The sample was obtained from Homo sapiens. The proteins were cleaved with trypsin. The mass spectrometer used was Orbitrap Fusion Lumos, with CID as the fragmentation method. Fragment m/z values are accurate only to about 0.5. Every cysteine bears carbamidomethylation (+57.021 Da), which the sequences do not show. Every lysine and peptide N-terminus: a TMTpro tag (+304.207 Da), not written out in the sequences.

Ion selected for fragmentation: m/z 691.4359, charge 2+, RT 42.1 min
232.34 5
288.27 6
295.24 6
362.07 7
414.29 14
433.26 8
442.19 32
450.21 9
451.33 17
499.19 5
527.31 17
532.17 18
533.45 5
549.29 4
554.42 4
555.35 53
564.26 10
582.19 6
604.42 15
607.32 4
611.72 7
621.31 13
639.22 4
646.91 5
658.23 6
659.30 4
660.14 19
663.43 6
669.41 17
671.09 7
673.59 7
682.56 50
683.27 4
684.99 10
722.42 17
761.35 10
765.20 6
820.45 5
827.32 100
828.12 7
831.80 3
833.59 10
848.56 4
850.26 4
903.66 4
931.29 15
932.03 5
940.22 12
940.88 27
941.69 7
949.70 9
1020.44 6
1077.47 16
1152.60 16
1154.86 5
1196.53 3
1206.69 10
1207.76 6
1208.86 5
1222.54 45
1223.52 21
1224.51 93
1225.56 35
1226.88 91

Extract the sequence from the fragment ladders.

The neutral mass is 1380.857 Da for the 2+ precursor at m/z 691.4359.

y ions in order from the C-terminus, measured from water plus a proton (19.018):
y1 451.33: +432.31 = K(+304.21)
y2 564.26: +112.93 = L/I
y3 621.31: +57.05 = G
y4 722.42: +101.11 = T
y5 850.26: +127.84 = Q
y6 949.70: +99.44 = V
y7 1020.44: +70.74 = A
Delta (MH+ - last y): 361.42 = G with the terminal +304.21

From the N-terminus, the b series, with one proton (1.007) as its origin:
b1 362.07: +361.06 = G with the terminal +304.21
b3 532.17: +170.10 = perhaps A + V, or G + L/I (order unknown)
b4 660.14: +127.97 = Q
b5 761.35: +101.21 = T
b7 931.29: +169.94 = perhaps A + V, or G + L/I (order unknown)
The last b ion falls 432.56 short of MH+ minus water, which corresponds to K(+304.21)

The peptide comes out as GAVQTGLK, calculated mass 1380.859 Da. The steps do not tell L from I, so the letters chosen there are not shown by the ladders.

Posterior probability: 99%
Matched peaks: 451.33 = y1, 564.26 = y2, 621.31 = y3, 722.42 = y4, 850.26 = y5, 949.70 = y6, 1020.44 = y7, 362.07 = b1, 532.17 = b3, 660.14 = b4, 761.35 = b5, 931.29 = b7, 604.42 = y3-NH3, 433.26 = b2 or y1-H2O, 682.56 = precursor-H2O(2+)